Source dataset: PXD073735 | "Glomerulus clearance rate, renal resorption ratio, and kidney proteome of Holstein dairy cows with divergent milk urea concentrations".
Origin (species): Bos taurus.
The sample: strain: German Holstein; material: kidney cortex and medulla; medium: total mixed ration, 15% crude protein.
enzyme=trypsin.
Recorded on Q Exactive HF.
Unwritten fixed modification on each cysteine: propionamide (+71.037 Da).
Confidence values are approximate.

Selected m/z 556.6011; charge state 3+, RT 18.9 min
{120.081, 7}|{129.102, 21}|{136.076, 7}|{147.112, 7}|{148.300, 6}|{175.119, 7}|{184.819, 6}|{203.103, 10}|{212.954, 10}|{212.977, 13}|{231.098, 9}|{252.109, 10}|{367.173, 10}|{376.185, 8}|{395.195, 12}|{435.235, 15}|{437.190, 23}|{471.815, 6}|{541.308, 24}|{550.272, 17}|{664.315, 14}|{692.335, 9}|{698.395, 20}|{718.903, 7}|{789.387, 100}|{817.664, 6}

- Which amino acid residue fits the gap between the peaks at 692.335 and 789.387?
  Taking the difference yields 97.052, in agreement with proline (P), residue mass 97.053.

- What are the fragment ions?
  175.119: y1 | 435.235: y3 | 692.335: y5 | 789.387: y6 | 395.195: y6++ | 252.109: b2 | 437.190: b4 | 550.272: b5 | 664.315: b6 | 367.173: b7-H2O++ | 136.076: imm(Y)

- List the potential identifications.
  1) NHNALNSQPQEPYR [confident, 99%]

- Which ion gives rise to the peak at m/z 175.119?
  m/z 175.119, ion y1, the last residue (R), charge 1+.

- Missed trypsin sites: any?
  No, none.

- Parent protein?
  Lysosomal alpha-glucosidase (GAA, Q9MYM4), residues 660 to 673.